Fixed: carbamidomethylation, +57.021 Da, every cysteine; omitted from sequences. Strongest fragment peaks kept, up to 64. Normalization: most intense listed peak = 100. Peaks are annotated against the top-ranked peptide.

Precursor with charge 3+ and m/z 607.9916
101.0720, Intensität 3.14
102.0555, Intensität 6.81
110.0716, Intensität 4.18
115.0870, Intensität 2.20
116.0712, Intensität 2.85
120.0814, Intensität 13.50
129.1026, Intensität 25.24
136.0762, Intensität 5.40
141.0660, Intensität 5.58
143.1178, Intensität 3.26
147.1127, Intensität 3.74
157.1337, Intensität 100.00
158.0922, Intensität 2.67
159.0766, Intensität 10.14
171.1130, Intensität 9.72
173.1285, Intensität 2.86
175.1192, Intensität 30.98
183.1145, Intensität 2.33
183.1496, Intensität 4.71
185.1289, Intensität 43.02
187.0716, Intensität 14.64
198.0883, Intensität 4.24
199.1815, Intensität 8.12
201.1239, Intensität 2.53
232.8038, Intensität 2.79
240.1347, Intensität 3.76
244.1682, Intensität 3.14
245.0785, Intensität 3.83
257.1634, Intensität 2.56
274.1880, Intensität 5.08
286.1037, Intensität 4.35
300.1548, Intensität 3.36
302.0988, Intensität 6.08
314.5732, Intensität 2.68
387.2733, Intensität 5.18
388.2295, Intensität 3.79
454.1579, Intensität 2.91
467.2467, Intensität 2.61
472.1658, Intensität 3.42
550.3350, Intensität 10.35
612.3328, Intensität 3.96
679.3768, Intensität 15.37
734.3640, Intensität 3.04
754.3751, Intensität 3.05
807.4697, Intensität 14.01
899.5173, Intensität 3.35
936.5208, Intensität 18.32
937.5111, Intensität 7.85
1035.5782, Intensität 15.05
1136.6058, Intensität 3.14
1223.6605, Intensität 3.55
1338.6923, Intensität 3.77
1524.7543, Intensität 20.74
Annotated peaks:
175.1192: y1 +R
274.1880: y2 +V
387.2733: y3 +L
550.3350: y4 +Y
679.3768: y5 +E
807.4697: y6 +K
936.5208: y7 +E
1035.5782: y8 +V
1223.6605: y10 +ST
612.3328: y10²⁺
1338.6923: y11 +D
734.3640: y12²⁺ +E
1524.7543: y13 +G
185.1289: b2 +AL
158.0922: y1-NH3
257.1634: y2-NH3
754.3751: y13-NH3²⁺
157.1337: a2
143.1178: int. IG-CO
159.0766: int. GE-CO
171.1130: int. IG
173.1285: int. TV-CO
183.1145: int. TV-H2O
187.0716: int. GE
201.1239: int. TV
245.0785: int. ED
300.1548: int. IGE
302.0988: int. GED
102.0555: imm(E)
136.0762: imm(Y)
Best match: ALIGEDSTVEKEYLVR - 0.99
Mods: none
Precursor mass error: +0.5 ppm
Matched intensity: 75%
Backbone bonds with an ion: 13 of 15
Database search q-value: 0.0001
Protein match: Dual-specificity RNA pseudouridine synthase RluF (rsuA1, Q0KA13)
Protein's organism: Cupriavidus necator
Precursor neutral mass: 1820.953 Da
Order not fixed by the main ion series: A1-L2, S7-T8

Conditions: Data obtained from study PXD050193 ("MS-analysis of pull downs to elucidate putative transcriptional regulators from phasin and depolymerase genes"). The sample derives from Cupriavidus necator H16. Biotinylated promoter DNA on streptavidin magnetic beads pulled down proteins from French-press lysates. Eluates were separated by SDS-PAGE, then in-gel reduced, alkylated and trypsin-digested, and desalted on C18 StageTips. Analysis used a 50 cm C18 nanoLC column on a Q Exactive HF, DDA top10 HCD. Sample conditions: strain: Re2058/pCB113 (derived from H16); material: promoter pull-down eluate from crude protein extract; medium: mineral salts medium with canola oil and urea; treatment: promoter DNA pull-down. Peptides were produced with trypsin as the protease. Acquisition was done on Q Exactive HF. The software merged each recognised isotope cluster into one peak at charge 1.